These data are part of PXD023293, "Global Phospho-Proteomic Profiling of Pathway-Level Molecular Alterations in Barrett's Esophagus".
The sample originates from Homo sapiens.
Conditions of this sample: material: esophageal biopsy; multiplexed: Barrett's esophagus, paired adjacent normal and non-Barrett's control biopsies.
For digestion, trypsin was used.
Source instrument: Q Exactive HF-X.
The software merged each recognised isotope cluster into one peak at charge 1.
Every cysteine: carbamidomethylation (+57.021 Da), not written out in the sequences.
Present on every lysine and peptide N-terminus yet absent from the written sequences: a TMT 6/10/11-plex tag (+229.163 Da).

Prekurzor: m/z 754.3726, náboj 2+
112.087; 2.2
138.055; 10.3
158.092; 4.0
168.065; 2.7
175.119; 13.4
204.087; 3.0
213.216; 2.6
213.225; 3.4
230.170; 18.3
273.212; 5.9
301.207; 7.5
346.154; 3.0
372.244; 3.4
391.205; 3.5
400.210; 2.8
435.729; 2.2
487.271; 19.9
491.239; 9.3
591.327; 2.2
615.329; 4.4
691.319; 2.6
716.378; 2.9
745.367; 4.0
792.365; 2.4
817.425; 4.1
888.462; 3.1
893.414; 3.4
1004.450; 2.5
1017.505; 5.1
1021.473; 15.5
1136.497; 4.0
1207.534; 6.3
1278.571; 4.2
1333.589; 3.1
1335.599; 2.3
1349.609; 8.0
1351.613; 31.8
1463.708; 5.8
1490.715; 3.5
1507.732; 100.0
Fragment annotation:
y(1)+ 175.12
y(4)+ 491.24
y(6)+ 691.32
y(7)+ 792.37
y(8)+ 893.41
y(9)+ 1021.47
y(10)+ 1136.50
y(11)+ 1207.53
b(1)+ 301.21
b(2)+ 372.24
b(3)+ 487.27
b(4)+ 615.33
b(5)+ 716.38
b(6)+ 817.43
b(7)+ 888.46
b(8)+ 1017.51
y(1)-NH3+ 158.09
y(3)-NH3+ 346.15
y(9)-NH3+ 1004.45
a(1)+ 273.21
p-H2O++ 745.37
p+ 1507.73
R-NH3 immonium 112.09
cleaved tag 230.17
Proposed peptides:
1) AADQTTAEQGMR: 0.99
Formula: C57[13C]4H103N18[15N]O23S | Error: +0.5 ppm | Share of listed intensity explained: 73% | From protein: Golgin subfamily A member 1 (GOLGA1, Q92805) | Taxon: Homo sapiens | Measured neutral mass: 1506.731 Da